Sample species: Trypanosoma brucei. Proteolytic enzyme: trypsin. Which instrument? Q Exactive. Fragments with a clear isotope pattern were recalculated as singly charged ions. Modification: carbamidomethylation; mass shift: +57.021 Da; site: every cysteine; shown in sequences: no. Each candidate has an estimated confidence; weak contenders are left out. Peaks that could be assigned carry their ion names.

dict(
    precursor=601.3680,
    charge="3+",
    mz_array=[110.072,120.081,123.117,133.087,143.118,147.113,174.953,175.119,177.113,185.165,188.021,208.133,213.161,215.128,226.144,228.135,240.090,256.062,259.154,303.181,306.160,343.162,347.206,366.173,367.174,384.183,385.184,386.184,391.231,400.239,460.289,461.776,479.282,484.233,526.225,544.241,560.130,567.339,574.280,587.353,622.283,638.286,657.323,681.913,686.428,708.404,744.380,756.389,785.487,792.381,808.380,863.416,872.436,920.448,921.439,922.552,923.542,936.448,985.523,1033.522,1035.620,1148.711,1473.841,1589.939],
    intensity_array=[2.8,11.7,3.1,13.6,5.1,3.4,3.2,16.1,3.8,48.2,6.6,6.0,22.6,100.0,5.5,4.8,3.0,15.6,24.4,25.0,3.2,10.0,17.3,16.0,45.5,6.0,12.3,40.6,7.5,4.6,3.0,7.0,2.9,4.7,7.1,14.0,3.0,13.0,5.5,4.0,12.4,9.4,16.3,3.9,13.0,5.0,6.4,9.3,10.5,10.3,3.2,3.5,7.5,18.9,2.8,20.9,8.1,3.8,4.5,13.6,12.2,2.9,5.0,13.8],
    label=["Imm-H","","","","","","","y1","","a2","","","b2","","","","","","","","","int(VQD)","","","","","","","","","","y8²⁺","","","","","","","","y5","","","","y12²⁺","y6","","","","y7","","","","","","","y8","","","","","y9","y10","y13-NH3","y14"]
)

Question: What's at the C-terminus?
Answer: Residue: arginine (R).

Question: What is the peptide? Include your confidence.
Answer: VIVQDVLLHVVEVALR (almost certain, 99%)

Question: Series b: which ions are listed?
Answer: b2.

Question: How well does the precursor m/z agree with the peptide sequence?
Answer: By calculation the m/z is 601.3681, which means an error of -0.2 ppm.

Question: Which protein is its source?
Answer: Valine--tRNA ligase, mitochondrial (Tb06.26G9.740, Q587B4), residues 752 to 767.